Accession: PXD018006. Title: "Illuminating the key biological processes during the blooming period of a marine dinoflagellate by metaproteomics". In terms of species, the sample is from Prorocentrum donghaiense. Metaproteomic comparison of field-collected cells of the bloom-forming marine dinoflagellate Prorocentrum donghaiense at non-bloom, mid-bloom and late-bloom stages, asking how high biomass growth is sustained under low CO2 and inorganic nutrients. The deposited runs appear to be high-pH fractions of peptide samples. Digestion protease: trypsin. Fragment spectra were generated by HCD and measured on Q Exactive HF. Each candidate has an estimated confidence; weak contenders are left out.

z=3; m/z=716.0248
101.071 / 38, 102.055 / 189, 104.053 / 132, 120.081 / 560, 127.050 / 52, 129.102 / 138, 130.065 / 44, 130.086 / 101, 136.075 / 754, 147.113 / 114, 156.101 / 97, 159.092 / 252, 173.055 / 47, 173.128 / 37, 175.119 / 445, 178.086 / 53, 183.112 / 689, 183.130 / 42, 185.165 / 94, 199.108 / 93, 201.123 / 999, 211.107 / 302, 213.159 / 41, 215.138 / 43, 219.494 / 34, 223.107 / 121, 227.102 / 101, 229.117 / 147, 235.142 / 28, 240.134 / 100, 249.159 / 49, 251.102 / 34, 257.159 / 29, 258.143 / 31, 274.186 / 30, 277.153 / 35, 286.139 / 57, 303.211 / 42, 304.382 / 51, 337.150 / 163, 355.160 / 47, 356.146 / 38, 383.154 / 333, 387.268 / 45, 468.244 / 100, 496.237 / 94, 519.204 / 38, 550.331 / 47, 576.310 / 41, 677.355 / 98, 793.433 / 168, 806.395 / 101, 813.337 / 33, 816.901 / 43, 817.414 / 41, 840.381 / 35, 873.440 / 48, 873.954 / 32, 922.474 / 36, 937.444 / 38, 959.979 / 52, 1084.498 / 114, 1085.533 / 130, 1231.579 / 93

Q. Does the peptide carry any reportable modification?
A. No, none to report.

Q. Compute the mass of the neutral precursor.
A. The neutral mass is 2145.053 Da, from (m/z − 1.00728) × 3.

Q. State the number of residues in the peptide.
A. It has 17 residues.

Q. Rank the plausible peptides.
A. EVGDIYLDRYEGWYLVR
Match probability: 99%

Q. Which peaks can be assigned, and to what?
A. 175.119 -> y(1); 274.186 -> y(2); 387.268 -> y(3); 550.331 -> y(4); 793.433 -> y(6); 922.474 -> y(7); 1085.533 -> y(8); 816.901 -> y(12)^2; 229.117 -> b(2); 286.139 -> b(3); 257.159 -> y(2)-NH3; 211.107 -> b(2)-H2O; 383.154 -> b(4)-H2O; 496.237 -> b(5)-H2O; 102.055 -> a(1); 201.123 -> a(2); 258.143 -> a(3); 173.055 -> int. GD; 185.165 -> int. LV-CO; 213.159 -> int. LV; 249.159 -> int. IY-CO; 277.153 -> int. IY; 136.075 -> Y immonium; 159.092 -> W immonium

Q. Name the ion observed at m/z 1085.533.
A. m/z 1085.533 is y(8): the last 8 residues (YEGWYLVR), charge 1+.

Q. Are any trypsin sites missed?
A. 1 (after R9).

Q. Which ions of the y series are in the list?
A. y1, y2, y3, y4, y6, y7, y8 and y12.

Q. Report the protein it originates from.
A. methionine--tRNA ligase (PCOR1329_LOCUS40355, A0ABN9TLV6, Prorocentrum cordatum), residues 68 to 84.